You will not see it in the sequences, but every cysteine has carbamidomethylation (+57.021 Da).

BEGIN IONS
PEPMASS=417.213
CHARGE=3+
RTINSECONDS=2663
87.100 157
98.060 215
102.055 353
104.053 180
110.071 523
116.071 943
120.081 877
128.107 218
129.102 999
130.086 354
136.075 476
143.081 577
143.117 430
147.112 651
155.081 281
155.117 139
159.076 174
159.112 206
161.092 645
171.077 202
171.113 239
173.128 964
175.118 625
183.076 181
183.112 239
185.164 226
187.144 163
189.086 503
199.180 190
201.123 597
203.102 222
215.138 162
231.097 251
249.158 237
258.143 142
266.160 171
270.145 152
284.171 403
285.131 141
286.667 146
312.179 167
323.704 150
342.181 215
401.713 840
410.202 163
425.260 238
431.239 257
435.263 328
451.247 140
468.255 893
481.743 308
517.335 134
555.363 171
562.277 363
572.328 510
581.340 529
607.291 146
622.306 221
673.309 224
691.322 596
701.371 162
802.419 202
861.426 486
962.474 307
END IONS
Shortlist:
1) STVTGIEMFHK (99%)
Explained intensity: 39%
Assigned peaks: imm E 102.055 | imm M 104.053 | imm H 110.071 | imm F 120.081 | y1-H2O 129.102 | y1-NH3 130.086 | y1 147.112 | a2 161.092 | b2-H2O 171.077 | b2 189.086 | VTG internal 258.143 | y2-H2O 266.160 | b3-H2O 270.145 | y2 284.171 | y3 431.239 | y8(2+) 481.743 | y4 562.277 | y5-H2O 673.309 | y5 691.322 | y7 861.426 | y8 962.474

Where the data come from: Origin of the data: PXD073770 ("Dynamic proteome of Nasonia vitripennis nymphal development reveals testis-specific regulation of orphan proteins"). Taxonomy: Nasonia vitripennis. Digested with trypsin. What were the spectra measured on? Q Exactive HF.